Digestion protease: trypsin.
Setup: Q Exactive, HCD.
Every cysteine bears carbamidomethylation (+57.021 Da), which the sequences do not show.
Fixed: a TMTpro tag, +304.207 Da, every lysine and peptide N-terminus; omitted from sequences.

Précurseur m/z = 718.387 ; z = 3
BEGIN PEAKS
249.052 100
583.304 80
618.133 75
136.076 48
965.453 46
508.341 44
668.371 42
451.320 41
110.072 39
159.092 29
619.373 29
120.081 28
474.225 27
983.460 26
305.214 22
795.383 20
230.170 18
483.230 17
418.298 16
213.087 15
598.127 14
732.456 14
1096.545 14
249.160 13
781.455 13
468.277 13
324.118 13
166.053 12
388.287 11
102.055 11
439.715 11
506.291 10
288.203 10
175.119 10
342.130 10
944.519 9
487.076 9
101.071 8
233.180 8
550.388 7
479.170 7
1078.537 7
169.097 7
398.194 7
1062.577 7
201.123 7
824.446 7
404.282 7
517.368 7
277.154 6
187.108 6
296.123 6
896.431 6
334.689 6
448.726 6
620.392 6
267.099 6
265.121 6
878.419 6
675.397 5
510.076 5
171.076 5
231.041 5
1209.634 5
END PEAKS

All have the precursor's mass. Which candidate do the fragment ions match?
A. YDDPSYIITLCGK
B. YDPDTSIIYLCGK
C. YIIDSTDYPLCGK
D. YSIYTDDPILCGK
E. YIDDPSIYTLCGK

YDPDTSIIYLCGK, listed as B.

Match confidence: very high
Explained peaks: 583.304 b2; 136.076 imm. Y; 965.453 b6-H2O; 508.341 y2; 668.371 y3; 451.320 y1; 983.460 b6; 305.214 cleaved tag; 795.383 b4; 1096.545 b7; 781.455 y4; 468.277 b1; 944.519 y5; 1078.537 b7-H2O; 896.431 b5; 334.689 y3(2+); 878.419 b5-H2O; 1209.634 b8